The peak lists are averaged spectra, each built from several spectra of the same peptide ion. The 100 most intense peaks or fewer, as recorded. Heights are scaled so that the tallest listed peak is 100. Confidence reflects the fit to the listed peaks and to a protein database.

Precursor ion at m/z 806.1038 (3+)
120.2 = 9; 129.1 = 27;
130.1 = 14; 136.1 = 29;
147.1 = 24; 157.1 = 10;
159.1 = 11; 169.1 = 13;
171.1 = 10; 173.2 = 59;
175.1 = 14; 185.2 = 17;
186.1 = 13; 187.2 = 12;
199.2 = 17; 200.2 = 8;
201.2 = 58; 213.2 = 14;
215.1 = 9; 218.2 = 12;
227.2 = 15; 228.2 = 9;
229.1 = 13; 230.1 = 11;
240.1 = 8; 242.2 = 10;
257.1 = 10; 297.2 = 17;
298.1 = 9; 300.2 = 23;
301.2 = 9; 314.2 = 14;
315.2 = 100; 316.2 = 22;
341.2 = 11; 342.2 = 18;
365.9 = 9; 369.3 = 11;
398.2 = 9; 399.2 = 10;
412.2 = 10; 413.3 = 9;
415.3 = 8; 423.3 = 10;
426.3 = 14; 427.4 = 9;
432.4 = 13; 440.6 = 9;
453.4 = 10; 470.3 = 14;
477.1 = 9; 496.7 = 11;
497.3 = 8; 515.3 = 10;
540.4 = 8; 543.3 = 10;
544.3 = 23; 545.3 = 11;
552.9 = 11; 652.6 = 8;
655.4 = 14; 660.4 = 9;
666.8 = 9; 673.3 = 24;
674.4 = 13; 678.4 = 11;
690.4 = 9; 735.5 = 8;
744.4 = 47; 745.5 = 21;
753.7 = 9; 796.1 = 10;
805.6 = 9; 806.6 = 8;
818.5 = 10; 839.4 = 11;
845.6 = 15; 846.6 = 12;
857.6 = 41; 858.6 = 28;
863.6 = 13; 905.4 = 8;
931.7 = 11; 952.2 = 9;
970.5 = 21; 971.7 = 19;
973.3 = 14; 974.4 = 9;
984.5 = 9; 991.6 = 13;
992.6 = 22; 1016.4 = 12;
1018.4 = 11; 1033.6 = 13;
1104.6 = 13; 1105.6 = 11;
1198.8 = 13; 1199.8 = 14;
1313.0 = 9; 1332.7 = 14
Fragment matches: 147.1 y1 | 218.2 y2 | 315.2 y3 | 544.3 y5 | 673.3 y6 | 744.4 y7 | 857.6 y8 | 970.5 y9 | 1198.8 y11 | 201.2 b2 | 300.2 b3 | 515.3 b5 | 678.4 b6 | 129.1 y1-H2O | 297.2 y3-H2O | 426.3 y4-NH3 | 839.4 y8-H2O | 369.3 b4-H2O | 497.3 b5-H2O | 660.4 b6-H2O | 173.2 a2 | 863.6 b8 or b16-H2O^2 | 136.1 immonium Y | 545.3 y5 iso1 | 674.4 y6 iso1 | 745.5 y7 iso1 | 858.6 y8 iso1
Candidate peptides: {"TVVSQYGQQ[Deamidated]ILDLLLAETQPAK": "leaning, 80%", "TVVSQYGQ[Deamidated]QILDLLLAETQPAK": "doubtful, 15%", "TVVSQYGQQILDLLLAETQ[Deamidated]PAK": "doubtful, 5%"}
The peaks do not settle the modification site.

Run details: The sample was sourced from Zea mays. Fragmentation type: HCD. The fragment scans are low resolution (about ±0.5 m/z).